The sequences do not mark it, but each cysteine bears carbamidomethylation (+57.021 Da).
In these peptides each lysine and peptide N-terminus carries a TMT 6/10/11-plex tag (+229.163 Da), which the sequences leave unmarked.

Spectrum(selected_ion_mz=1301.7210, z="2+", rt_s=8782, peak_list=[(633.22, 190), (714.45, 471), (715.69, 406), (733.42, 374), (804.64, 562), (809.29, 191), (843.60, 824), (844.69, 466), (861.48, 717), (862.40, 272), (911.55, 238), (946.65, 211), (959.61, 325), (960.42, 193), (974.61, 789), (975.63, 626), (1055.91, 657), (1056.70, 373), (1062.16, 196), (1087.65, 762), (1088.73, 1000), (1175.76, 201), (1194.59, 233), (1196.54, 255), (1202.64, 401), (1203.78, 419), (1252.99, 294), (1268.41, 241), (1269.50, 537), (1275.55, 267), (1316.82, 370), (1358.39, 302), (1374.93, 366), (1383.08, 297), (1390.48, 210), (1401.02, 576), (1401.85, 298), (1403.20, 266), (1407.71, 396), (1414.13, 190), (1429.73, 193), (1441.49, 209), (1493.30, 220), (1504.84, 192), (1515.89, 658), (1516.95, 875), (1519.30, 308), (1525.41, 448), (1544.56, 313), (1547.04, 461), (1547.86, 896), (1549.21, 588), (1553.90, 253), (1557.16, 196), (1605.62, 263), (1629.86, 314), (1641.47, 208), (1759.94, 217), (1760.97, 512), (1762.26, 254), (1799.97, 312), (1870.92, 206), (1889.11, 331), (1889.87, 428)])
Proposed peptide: MITSAAGIISLLDEDEPQLK
Reliability: 0.90
Modifications: only the fixed ones; Elemental formula: C109[13C]8H198N24[15N]2O37S; Precursor mass error: -2.6 ppm; Intensity explained: 33%; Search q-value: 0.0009; From protein: 26S proteasome non-ATPase regulatory subunit 1 (PSMD1, Q99460); Position in protein: 1-20; Taxon: Homo sapiens; Neutral mass: 2601.427 Da; Stretches of unproven order: M1-A5, A6-G7, S10-L12, D13-D15, P17-K20
Annotation: y4 714.45 | y5 +E 843.60 | y8 +DED 1202.64 | y11 +SLL 1515.89 | b5 733.42 | b7 +AG 861.48 | b8 +I 974.61 | b12 1401.02 | b15 +DED 1759.94 | b16 +E 1889.11 | b16-H2O 1870.92 | a8 946.65 | y7 or b9 1087.65 | y5 M+1 844.69 | b7 M+1 862.40 | b8 M+1 975.63 | b12 M+1 1401.85

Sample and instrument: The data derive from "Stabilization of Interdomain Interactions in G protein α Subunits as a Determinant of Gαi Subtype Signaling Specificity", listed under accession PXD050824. The sample was prepared from Homo sapiens. Protease for the digest: trypsin. Peptides were fragmented with CID and the spectra were recorded on Orbitrap Fusion. The fragment scans are low resolution (about ±0.5 m/z).